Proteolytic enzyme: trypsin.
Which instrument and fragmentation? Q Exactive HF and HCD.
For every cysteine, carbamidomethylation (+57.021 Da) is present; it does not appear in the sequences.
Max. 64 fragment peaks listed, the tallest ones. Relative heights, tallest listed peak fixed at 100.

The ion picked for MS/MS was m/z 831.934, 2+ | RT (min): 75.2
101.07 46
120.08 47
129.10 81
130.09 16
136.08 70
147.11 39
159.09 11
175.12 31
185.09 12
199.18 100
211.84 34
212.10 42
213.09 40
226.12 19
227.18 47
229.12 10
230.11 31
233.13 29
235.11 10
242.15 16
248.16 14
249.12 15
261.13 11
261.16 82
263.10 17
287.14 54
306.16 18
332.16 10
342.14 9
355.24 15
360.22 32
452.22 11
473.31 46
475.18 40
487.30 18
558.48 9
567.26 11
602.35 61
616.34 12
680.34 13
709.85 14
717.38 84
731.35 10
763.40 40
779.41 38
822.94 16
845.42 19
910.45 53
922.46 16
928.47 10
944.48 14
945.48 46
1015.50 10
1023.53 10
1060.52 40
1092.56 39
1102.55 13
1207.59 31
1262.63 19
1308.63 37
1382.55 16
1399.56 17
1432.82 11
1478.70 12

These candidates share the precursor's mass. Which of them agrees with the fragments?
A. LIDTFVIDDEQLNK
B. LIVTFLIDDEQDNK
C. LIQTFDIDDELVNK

Answer: C

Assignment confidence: almost certain, 99%
Fragment assignments:
| m/z | ion |
|---|---|
| 101.07 | imm(Q) |
| 120.08 | imm(F) |
| 129.10 | y1-H2O |
| 130.09 | y1-NH3 |
| 147.11 | y1 |
| 199.18 | a2 |
| 212.10 | internal QT-H2O |
| 227.18 | b2 |
| 229.12 | internal DI |
| 230.11 | internal QT |
| 235.11 | internal FD-CO |
| 242.15 | internal IQ |
| 249.12 | internal TF |
| 261.16 | y2 |
| 263.10 | internal FD |
| 355.24 | b3 |
| 360.22 | y3 |
| 473.31 | y4 |
| 602.35 | y5 |
| 709.85 | y12-H2O²⁺ |
| 717.38 | y6 |
| 822.94 | precursor-H2O²⁺ |
| 928.47 | b8-H2O |
| 945.48 | y8 |
| 1060.52 | y9 |
| 1207.59 | y10 |
| 1308.63 | y11 |